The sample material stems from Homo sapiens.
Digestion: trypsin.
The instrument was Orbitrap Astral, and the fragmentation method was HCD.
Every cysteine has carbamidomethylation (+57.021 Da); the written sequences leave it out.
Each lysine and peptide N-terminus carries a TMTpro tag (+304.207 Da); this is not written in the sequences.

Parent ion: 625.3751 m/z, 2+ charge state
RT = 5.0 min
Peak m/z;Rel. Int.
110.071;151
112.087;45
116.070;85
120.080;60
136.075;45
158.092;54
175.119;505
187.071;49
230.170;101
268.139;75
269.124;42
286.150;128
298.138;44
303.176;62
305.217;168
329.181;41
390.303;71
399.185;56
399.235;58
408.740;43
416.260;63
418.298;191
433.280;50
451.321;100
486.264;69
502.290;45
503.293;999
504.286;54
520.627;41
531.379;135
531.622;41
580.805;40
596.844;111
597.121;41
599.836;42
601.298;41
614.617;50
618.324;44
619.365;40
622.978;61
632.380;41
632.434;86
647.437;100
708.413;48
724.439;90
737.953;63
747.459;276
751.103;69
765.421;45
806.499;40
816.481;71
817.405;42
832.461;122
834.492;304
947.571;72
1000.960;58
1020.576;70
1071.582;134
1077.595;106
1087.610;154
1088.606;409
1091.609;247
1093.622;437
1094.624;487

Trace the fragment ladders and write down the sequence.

Precursor m/z 625.3751, charge 2+, neutral mass 1248.736 Da.

y ladder, read from the C-terminal end, beginning with water plus a proton (19.018):
y1 175.119: +156.101 = R
y2 303.176: +128.057 = Q
y3 416.260: +113.084 = L/I
y4 503.293: +87.033 = S
y5 618.324: +115.031 = D
y7 832.461: +214.137 = tentatively L/I + T, order unknown
Last y ion to MH+: 417.28 = L/I with the terminal +304.21

In the b series, reading runs from the N-terminus and begins at a proton (1.007):
b1 418.298: +417.291 = L/I with the terminal +304.21
b2 531.379: +113.081 = L/I
b3 632.434: +101.055 = T
b4 747.459: +115.025 = D
b5 834.492: +87.033 = S
b6 947.571: +113.079 = L/I
From the end of the b ladder to the whole peptide (MH+, less water): 284.16 = tentatively Q + R, order unknown

The spectrum matches ILTDSIQR, whose calculated mass is 1248.736 Da. The steps do not tell L from I, so the letters chosen there are not shown by the ladders.

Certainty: 0.99
Peak annotations:
m/z 112.087: imm(R-NH3)
m/z 158.092: y1-NH3
m/z 175.119: y1
m/z 286.150: y2-NH3
m/z 303.176: y2
m/z 305.217: intact tag
m/z 329.181: int(SIQ)
m/z 390.303: a1
m/z 399.235: y3-NH3
m/z 416.260: y3
m/z 418.298: b1
m/z 486.264: y4-NH3
m/z 503.293: y4
m/z 531.379: b2
m/z 601.298: y5-NH3
m/z 618.324: y5
m/z 632.434: b3
m/z 747.459: b4
m/z 806.499: a5
m/z 816.481: b5-H2O
m/z 832.461: y7
m/z 834.492: b5
m/z 947.571: b6